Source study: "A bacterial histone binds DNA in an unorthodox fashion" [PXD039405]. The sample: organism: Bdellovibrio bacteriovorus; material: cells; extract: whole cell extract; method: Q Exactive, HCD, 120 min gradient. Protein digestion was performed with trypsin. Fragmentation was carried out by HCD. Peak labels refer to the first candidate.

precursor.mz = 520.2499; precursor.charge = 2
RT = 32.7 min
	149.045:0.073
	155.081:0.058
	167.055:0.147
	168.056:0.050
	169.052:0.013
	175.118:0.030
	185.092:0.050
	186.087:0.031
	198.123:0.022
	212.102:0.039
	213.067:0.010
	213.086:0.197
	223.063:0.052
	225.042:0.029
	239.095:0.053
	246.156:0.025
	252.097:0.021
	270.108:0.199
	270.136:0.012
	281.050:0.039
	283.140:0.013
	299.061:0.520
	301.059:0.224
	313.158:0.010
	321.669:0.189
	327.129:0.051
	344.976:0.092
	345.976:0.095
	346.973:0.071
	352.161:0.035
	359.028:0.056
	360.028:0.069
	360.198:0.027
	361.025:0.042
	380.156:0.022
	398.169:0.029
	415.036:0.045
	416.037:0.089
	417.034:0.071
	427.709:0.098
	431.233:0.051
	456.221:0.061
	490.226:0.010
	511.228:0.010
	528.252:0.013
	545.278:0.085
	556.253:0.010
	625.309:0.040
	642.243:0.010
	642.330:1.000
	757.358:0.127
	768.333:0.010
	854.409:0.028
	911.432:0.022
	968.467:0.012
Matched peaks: 155.08 is GP internal; 175.12 is y1; 185.09 is PD-CO internal; 186.09 is b3; 212.10 is PN internal; 213.09 is PD internal; 246.16 is y2; 270.11 is GPD internal; 283.14 is b4; 313.16 is y6-NH3++; 321.67 is y6++; 327.13 is DPN internal; 360.20 is y3; 380.16 is b5-H2O; 398.17 is b5; 427.71 is y8++; 431.23 is y4; 456.22 is y9++; 528.25 is y5-NH3; 545.28 is y5; 625.31 is y6-NH3; 642.33 is y6; 757.36 is y7; 854.41 is y8; 911.43 is y9
Best candidate: AGGPDPNANAR
Estimated confidence: 99%
Modifications: none; Chemical formula: C41H66N16O16; Explained intensity: 56%; Bond coverage: 9 of 10; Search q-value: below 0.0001; Protein match: Probable transcriptional regulatory protein Bd1964 (Bd1964, P62033)